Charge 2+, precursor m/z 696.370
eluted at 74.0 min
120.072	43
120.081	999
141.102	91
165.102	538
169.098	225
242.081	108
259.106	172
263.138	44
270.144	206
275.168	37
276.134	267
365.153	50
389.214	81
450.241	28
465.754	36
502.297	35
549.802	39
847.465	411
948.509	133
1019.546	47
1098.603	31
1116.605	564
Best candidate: FQPATPTFLNAGK 0.99
PTMs: none | Formula: C65H98N16O18 | Cleavages seen: 7 of 12 | Neutral mass: 1390.725 Da
Annotation:
mz,ion
120.08,F immonium
141.10,internal PA-28
169.10,internal PA
259.11,b2-17
270.14,internal PAT
275.17,y3
276.13,b2
389.21,y4
465.75,y9-18^2
502.30,y5
549.80,y11-18^2
847.47,y8
948.51,y9
1019.55,y10
1098.60,y11-18
1116.61,y11

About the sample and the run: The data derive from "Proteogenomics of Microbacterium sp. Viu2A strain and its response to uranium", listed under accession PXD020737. Biological source: Microbacterium sp. Proteolysis was carried out with trypsin. MS used: Q Exactive HF.